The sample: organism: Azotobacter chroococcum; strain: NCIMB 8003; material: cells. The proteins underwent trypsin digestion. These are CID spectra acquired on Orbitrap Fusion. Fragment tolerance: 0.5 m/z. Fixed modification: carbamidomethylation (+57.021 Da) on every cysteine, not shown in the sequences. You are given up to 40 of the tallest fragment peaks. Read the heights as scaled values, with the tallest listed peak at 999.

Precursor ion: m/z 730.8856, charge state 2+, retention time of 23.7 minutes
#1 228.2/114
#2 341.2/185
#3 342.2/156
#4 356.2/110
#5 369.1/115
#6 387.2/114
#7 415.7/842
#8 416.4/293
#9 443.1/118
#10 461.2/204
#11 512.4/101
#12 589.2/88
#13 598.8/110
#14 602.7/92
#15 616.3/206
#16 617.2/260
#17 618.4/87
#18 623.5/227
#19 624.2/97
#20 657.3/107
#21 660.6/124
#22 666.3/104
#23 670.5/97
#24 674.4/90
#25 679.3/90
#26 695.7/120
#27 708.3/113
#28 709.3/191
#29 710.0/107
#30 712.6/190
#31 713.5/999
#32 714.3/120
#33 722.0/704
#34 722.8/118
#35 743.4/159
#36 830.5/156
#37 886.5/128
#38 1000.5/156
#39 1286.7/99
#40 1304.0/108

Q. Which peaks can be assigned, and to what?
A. 415.7: y8++ | 722.0: prec-H2O++ | 617.2: y5 | 461.2: y4 | 1000.5: b10 | 830.5: y8 | 387.2: b4 | 228.2: y2-H2O | 356.2: y3-H2O | 1286.7: b13 | 674.4: y13++ or a7

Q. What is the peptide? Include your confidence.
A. LTATEDAAARSQAR, 99%